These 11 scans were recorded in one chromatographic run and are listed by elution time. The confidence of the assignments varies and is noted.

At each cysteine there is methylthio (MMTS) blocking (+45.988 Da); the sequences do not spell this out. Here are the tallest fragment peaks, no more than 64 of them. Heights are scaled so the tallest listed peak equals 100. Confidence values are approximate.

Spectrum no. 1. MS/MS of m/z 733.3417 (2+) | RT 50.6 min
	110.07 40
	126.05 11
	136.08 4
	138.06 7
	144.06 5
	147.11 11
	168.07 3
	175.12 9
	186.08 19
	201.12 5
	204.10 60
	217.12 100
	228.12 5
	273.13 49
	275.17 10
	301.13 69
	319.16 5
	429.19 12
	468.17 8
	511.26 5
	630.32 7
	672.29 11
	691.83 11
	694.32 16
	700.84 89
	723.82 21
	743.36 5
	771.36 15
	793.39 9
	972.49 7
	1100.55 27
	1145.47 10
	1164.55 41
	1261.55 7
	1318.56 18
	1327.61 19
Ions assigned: {"y1": 147.11, "y3": 275.17, "y7": 694.32, "y8": 793.39, "y12": 1164.55, "y13": 1327.61, "b2": 301.13, "b4": 429.19, "b6": 672.29, "b7": 771.36, "b12": 1261.55, "b13": 1318.56, "y7-CH4SO": 630.32, "y10-CH4SO": 972.49, "y12-CH4SO": 1100.55, "a2": 273.13, "a7": 743.36, "prec-CH4SO++": 700.84, "prec-H2O++": 723.82, "imm H": 110.07, "imm Y": 136.08}
Sequence: HYGAGWVSM(ox)ANAGK picked at isotope +1
Confidence: confident
Chemical formula: C64H93N19O19S
Monoisotopic mass: 1463.6616 Da
Measured neutral mass: 1464.669 Da (M+1 peak)

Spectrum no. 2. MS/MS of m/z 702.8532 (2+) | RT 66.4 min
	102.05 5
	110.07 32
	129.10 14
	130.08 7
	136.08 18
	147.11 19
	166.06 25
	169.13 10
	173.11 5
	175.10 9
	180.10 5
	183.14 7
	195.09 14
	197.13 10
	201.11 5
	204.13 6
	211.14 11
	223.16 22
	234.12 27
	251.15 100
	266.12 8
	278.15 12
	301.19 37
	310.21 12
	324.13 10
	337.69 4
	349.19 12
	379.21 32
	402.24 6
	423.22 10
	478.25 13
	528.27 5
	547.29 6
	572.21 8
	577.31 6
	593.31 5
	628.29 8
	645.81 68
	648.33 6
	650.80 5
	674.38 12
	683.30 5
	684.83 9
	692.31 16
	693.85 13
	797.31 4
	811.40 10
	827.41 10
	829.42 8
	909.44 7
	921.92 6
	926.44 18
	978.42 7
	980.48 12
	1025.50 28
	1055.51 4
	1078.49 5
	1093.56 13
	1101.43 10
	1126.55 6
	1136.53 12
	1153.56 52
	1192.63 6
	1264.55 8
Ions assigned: {"y1": 147.11, "y2": 278.15, "y3": 349.19, "y5": 577.31, "y6": 648.33, "y7": 811.40, "y8": 926.44, "y9": 1025.50, "y10": 1153.56, "y11++": 645.81, "b2": 251.15, "b3": 379.21, "b5": 593.31, "b7": 827.41, "b9": 1055.51, "b9++": 528.27, "b10": 1126.55, "y10-NH3": 1136.53, "b8-NH3": 909.44, "a2": 223.16, "prec-NH3++": 693.85, "HQ internal": 266.12, "imm E": 102.05, "imm H": 110.07, "imm Y": 136.08}
Sequence: LHQVDYAVEAMK picked at isotope +1
Confidence: confident
Chemical formula: C62H98N16O19S
Monoisotopic mass: 1402.6915 Da
Measured neutral mass: 1403.692 Da (M+1 peak)

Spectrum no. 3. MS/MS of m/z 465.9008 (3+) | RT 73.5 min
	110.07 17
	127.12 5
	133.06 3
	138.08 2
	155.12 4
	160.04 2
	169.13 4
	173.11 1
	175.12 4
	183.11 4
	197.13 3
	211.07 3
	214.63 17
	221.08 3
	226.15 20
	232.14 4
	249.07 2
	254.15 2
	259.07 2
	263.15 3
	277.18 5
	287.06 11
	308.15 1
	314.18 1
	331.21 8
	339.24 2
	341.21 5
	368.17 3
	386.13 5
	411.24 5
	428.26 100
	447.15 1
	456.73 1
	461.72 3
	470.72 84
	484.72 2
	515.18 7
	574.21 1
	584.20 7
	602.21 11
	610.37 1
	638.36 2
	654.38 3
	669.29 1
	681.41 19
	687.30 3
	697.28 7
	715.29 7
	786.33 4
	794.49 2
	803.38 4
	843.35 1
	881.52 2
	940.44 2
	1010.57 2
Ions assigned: {"y1": 175.12, "y2": 232.14, "y3": 331.21, "y4": 428.26, "y4++": 214.63, "y6": 610.37, "y7": 681.41, "y7++": 341.21, "y8": 794.49, "y9": 881.52, "y10": 1010.57, "b2": 287.06, "b3": 386.13, "b4": 515.18, "b5": 602.21, "b6": 715.29, "b7": 786.33, "b9++": 484.72, "y3-NH3": 314.18, "y4-NH3": 411.24, "b5-H2O": 584.20, "b6-H2O": 697.28, "a2": 259.07, "a5": 574.21, "a6": 687.30, "VP-CO internal": 169.13, "T(-h2o)V internal": 183.11, "VP internal": 197.13, "CV-CO internal": 221.08, "CV internal": 249.07, "AT(-h2o)V internal": 254.15, "imm H": 110.07}
Sequence: HCVESLAT(-h2o)VPVGR
Confidence: fairly confident
Chemical formula: C59H98N18O17S2
Monoisotopic mass: 1394.6799 Da
Measured neutral mass: 1394.681 Da

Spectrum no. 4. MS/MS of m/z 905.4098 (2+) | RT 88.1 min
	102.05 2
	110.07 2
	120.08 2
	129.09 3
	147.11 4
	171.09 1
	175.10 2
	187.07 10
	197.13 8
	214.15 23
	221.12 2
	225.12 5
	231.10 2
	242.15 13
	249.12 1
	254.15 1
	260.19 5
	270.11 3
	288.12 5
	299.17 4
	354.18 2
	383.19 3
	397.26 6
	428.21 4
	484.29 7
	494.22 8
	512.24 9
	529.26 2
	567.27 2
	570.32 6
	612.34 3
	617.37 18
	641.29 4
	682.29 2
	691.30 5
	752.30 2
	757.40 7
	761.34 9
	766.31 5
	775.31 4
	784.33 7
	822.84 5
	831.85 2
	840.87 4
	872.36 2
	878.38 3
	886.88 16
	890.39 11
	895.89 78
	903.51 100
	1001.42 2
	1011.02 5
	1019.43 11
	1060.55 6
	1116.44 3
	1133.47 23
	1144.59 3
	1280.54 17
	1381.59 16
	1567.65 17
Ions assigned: {"y3": 397.26, "y4": 484.29, "y6": 761.34, "y7": 890.39, "y8": 1019.43, "y9": 1133.47, "y10": 1280.54, "y11": 1381.59, "y11++": 691.30, "y13": 1567.65, "y13++": 784.33, "y14++": 840.87, "b2": 242.15, "b3": 299.17, "b4": 428.21, "b5": 529.26, "b14++": 831.85, "y8-H2O": 1001.42, "y9-NH3": 1116.44, "y11-H2O++": 682.29, "b2-NH3": 225.12, "b5-NH3": 512.24, "b13-H2O++": 766.31, "b14-H2O++": 822.84, "a2": 214.15, "prec-H2O++": 895.89, "GE internal": 187.07, "ET internal": 231.10, "TF internal": 249.12, "GET-H2O internal": 270.11, "GET internal": 288.12, "imm E": 102.05, "imm H": 110.07, "imm F": 120.08}
Sequence: QLGETFNEECQSHLK picked at isotope +1
Confidence: fairly confident
Chemical formula: C75H117N21O27S2
Monoisotopic mass: 1807.7869 Da
Measured neutral mass: 1808.805 Da (M+1 peak)

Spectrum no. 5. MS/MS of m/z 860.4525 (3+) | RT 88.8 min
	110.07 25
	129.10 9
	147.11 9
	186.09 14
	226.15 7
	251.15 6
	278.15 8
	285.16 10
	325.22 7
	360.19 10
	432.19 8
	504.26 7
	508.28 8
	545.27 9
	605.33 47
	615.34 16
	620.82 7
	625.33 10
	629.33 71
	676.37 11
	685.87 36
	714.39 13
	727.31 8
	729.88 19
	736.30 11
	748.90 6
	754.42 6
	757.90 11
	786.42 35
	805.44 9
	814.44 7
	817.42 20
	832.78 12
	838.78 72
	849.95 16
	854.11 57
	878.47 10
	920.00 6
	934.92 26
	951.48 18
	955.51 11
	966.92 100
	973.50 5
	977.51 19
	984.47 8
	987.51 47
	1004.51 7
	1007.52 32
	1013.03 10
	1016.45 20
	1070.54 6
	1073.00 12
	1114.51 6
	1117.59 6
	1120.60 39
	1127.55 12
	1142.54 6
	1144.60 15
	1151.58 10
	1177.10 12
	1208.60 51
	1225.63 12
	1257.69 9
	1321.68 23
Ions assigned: {"y1": 147.11, "y4": 508.28, "y5": 605.33, "y6": 676.37, "y10": 1151.58, "y11": 1208.60, "y12": 1321.68, "y13++": 729.88, "y14++": 786.42, "y18++": 977.51, "y19++": 1013.03, "y20++": 1070.54, "y21++": 1127.55, "y22++": 1177.10, "y23++": 1225.63, "y23+++": 817.42, "b3": 325.22, "b6": 625.33, "b10": 1007.52, "b10++": 504.26, "b11": 1120.60, "b12++": 629.33, "b13++": 685.87, "b14++": 714.39, "b15++": 757.90, "b16++": 814.44, "b17++": 878.47, "b19++": 987.51, "y1-H2O": 129.10, "y11-CH4SO": 1144.60, "y12-CH4SO": 1257.69, "y14-CH4SO++": 754.42, "y19-NH3++": 1004.51, "b12-NH3++": 620.82, "b15-H2O++": 748.90, "b16-H2O++": 805.44, "prec-CH4SO+++": 838.78, "prec-H2O+++": 854.11, "LH internal": 251.15, "imm H": 110.07}
Sequence: KPVNDAPAVDLHIGSIQM(ox)APPTYK picked at isotope +1
Confidence: confident
Chemical formula: C115H184N30O35S
Monoisotopic mass: 2577.3261 Da
Measured neutral mass: 2578.336 Da (M+1 peak)

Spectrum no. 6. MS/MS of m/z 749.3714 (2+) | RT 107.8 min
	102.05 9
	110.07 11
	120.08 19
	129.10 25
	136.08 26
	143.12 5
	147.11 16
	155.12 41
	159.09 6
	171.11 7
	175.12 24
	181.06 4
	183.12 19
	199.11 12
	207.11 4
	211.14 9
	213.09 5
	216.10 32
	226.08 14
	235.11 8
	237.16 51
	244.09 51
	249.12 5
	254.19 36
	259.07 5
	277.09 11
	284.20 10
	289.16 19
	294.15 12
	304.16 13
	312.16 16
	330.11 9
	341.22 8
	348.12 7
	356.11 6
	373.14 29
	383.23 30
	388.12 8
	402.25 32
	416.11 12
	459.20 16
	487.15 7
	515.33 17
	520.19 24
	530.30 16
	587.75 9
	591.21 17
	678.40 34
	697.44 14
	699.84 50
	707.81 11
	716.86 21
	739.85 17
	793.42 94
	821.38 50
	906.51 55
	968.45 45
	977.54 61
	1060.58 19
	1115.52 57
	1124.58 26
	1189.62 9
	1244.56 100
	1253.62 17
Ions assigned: {"y1": 175.12, "y2": 304.16, "y7": 821.38, "y8": 968.45, "y9": 1115.52, "y10": 1244.56, "b2": 254.19, "b3": 383.23, "b4": 530.30, "b2-NH3": 237.16, "imm E": 102.05, "imm F": 120.08}
Sequence: (+26)-VKEFFGMLSEER
Confidence: leaning
Measured neutral mass: 1496.728 Da

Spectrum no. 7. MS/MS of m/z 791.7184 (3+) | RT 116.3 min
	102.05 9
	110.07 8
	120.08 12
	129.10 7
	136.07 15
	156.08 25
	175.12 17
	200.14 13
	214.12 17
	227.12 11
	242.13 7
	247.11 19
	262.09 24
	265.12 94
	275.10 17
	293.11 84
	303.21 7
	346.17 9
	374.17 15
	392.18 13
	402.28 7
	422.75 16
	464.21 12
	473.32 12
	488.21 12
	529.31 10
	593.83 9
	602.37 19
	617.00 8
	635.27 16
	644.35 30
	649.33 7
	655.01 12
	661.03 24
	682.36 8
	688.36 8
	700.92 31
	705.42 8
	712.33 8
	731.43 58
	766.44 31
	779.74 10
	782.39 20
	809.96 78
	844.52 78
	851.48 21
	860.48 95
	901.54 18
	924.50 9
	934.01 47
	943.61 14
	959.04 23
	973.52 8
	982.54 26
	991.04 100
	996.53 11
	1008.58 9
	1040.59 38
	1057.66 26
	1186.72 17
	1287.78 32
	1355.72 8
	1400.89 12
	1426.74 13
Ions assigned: {"y1": 175.12, "y2": 303.21, "y3": 402.28, "y4": 473.32, "y5": 602.37, "y7++": 422.75, "y9++": 529.31, "y10++": 593.83, "y11++": 644.35, "b2": 293.11, "b3": 392.18, "y9-NH3": 1040.59, "b2-H2O": 275.10, "b3-H2O": 374.17, "b4-H2O": 488.21, "a1": 102.05, "a2": 265.12, "imm Y": 136.07}
Sequence: EYVNMTSM(ox)LTENVIEEAVKR picked at isotope +1
Confidence: tentative
Close rivals: EYVNM(ox)TSMLTENVIEEAVKR picked at isotope +1 [tentative]
Localization is not certain.
Measured neutral mass: 2372.133 Da (M+1 peak)

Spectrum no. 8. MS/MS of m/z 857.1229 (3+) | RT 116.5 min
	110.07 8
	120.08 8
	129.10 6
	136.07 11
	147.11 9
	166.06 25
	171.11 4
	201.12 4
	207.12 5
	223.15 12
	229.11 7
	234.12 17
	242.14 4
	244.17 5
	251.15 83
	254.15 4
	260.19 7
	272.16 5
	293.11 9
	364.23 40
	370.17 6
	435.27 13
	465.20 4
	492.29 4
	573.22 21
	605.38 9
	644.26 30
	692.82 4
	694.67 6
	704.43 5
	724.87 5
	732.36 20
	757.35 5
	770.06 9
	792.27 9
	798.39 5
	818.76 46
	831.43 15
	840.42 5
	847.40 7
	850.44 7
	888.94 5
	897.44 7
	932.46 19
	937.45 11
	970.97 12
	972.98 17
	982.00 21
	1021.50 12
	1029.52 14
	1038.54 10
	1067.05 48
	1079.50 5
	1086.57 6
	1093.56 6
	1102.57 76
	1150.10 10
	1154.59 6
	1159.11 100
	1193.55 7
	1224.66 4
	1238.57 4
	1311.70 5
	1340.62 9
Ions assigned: {"y1": 147.11, "y10": 1224.66, "y11": 1311.70, "y12++": 724.87, "y15++": 831.43, "y16++": 888.94, "y17++": 932.46, "y18++": 982.00, "y19++": 1038.54, "y20++": 1067.05, "y21++": 1102.57, "y22++": 1159.11, "y23+++": 818.76, "b2": 251.15, "b3": 364.23, "b4": 435.27, "b5": 492.29, "b6": 605.38, "b7": 704.43, "b22++": 1154.59, "y1-H2O": 129.10, "y21-H2O++": 1093.56, "y22-H2O++": 1150.10, "a2": 223.15, "prec-H2O+++": 850.44, "imm H": 110.07, "imm F": 120.08}
Sequence: IHLAGLVSDGGVHSHIDHMFALIK picked at isotope +2
Confidence: confident
Chemical formula: C116H183N33O31S
Monoisotopic mass: 2566.3478 Da
Measured neutral mass: 2568.347 Da (M+2 peak)

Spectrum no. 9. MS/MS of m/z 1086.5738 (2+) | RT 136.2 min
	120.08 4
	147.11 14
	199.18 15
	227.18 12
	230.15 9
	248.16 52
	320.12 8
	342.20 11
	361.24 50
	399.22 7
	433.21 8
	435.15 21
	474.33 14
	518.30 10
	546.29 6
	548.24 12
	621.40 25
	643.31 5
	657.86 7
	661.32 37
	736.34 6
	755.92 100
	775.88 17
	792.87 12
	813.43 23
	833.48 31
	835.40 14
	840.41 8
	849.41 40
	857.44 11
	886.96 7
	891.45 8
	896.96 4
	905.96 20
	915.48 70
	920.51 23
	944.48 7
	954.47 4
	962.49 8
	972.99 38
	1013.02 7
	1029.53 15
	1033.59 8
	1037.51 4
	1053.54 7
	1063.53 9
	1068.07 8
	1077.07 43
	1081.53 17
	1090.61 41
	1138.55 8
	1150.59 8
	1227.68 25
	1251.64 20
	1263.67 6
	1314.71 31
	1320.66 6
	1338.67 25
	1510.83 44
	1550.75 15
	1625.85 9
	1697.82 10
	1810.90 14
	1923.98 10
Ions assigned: {"y1": 147.11, "y2": 248.16, "y3": 361.24, "y4": 474.33, "y5": 621.40, "y7": 833.48, "y8": 920.51, "y9": 1033.59, "y10": 1090.61, "y11": 1227.68, "y12": 1314.71, "y12++": 657.86, "y14": 1510.83, "y14++": 755.92, "y15": 1625.85, "y15++": 813.43, "y16++": 886.96, "y17++": 915.48, "y18++": 972.99, "y19++": 1029.53, "b2": 227.18, "b3": 342.20, "b4": 399.22, "b5": 546.29, "b6": 661.32, "b8": 857.44, "b9": 944.48, "b10": 1081.53, "b11": 1138.55, "b12": 1251.64, "b13": 1338.67, "b15": 1550.75, "b15++": 775.88, "b16": 1697.82, "b16++": 849.41, "b17": 1810.90, "b17++": 905.96, "b18": 1923.98, "b18++": 962.49, "b19++": 1013.02, "b6-H2O": 643.31, "b10-H2O": 1063.53, "b13-H2O": 1320.66, "b16-H2O++": 840.41, "b17-H2O++": 896.96, "a2": 199.18, "a5": 518.30, "a10": 1053.54, "prec-H2O++": 1077.07, "DGF internal": 320.12, "LDGF internal": 433.21, "DGFD internal": 435.15, "imm F": 120.08}
Sequence: ILDGFDPVSHGLSPDFILTK picked at isotope +1
Confidence: confident
Chemical formula: C101H155N23O30
Monoisotopic mass: 2170.1310 Da
Measured neutral mass: 2171.133 Da (M+1 peak)

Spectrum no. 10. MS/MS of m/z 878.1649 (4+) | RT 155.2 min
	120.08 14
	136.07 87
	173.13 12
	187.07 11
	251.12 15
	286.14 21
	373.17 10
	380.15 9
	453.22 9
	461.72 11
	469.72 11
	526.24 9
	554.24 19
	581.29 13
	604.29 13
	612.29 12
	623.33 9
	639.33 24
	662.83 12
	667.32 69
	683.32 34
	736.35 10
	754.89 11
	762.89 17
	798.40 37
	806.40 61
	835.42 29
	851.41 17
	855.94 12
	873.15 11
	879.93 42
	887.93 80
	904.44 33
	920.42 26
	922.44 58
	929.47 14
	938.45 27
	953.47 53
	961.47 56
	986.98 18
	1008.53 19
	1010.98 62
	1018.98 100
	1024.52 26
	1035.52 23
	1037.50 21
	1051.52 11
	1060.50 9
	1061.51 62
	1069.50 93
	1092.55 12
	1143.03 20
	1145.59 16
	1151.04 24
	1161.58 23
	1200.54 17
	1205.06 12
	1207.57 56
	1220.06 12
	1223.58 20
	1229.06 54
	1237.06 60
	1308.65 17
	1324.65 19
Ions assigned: {"y5": 639.33, "y9": 1024.52, "y10": 1161.58, "y10++": 581.29, "y11": 1324.65, "y11++": 662.83, "y13++": 762.89, "y14++": 806.40, "y15++": 887.93, "y16++": 961.47, "y17++": 1018.98, "y18++": 1069.50, "y19++": 1151.04, "y21++": 1237.06, "b2": 187.07, "b3": 286.14, "b5": 554.24, "b6": 667.32, "b8": 835.42, "b9": 922.44, "b9++": 461.72, "b10": 1035.52, "b11": 1092.55, "b12": 1207.57, "b12++": 604.29, "b14++": 736.35, "y15-CH4SO++": 855.94, "y17-CH4SO++": 986.98, "y18-H2O++": 1060.50, "y21-CH4SO++": 1205.06, "b9-H2O": 904.44, "a5": 526.24, "SIGD internal": 373.17, "DYT internal": 380.15, "imm F": 120.08, "imm Y": 136.07}
Sequence: DAVMHLPASIGDYTDFYSSIYHATNVGIM(ox)FR picked at isotope +2
Confidence: confident
Chemical formula: C158H231N39O48S2
Monoisotopic mass: 3506.6275 Da
Measured neutral mass: 3508.630 Da (M+2 peak)

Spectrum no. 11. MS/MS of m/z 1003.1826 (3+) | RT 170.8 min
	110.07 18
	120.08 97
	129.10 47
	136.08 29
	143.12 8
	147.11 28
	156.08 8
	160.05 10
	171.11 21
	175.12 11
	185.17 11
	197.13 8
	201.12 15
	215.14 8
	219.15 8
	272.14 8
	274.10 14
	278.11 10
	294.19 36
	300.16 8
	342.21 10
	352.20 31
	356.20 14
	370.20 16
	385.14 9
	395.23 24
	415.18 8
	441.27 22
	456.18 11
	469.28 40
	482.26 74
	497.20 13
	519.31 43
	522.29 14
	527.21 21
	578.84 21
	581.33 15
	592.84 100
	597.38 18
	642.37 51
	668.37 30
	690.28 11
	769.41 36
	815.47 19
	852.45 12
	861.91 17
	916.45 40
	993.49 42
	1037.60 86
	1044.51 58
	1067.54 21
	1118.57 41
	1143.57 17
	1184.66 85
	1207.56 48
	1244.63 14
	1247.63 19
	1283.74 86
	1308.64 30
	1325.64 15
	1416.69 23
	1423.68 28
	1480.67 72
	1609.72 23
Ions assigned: {"y1": 147.11, "y3": 395.23, "y4": 482.26, "y5": 581.33, "y6": 668.37, "y7": 769.41, "y8": 916.45, "y9": 1044.51, "y10": 1207.56, "y11": 1308.64, "y13": 1480.67, "y14": 1609.72, "y15++": 861.91, "y23++": 1325.64, "b2": 171.11, "b4": 356.20, "b5": 469.28, "b6": 597.38, "b10": 1037.60, "b10++": 519.31, "b11": 1184.66, "b11++": 592.84, "b12": 1283.74, "b12++": 642.37, "y1-H2O": 129.10, "y8-CH4SO": 852.45, "y10-CH4SO": 1143.57, "a2": 143.12, "TL-H2O internal": 197.13, "TL internal": 215.14, "GDT internal": 274.10, "LEG internal": 300.16, "LEGD internal": 415.18, "imm F": 120.08, "imm Y": 136.08}
Sequence: VAANLKPTLEFVLEGDTYQM(ox)TSVSTFK picked at isotope +2
Confidence: confident
Chemical formula: C135H213N31O44S
Monoisotopic mass: 3004.5103 Da
Measured neutral mass: 3006.526 Da (M+2 peak)

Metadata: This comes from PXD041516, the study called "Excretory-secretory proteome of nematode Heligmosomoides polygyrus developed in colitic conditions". Biological source: Heligmosomoides polygyrus bakeri. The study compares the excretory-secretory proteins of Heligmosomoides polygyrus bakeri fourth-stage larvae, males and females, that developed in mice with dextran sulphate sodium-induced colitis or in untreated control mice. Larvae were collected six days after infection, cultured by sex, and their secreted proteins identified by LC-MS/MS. L4 larvae collected 6 days post infection, cultured in vitro by sex; excretory-secretory proteins trypsin digested; LC-MS/MS on LTQ Orbitrap Elite (HCD); Mascot search against NCBInr Nematoda. Sample conditions: material: excretory-secretory products; time: L4 stage (6 days post infection). Proteolysis: trypsin. Spectrometer: LTQ Orbitrap Elite.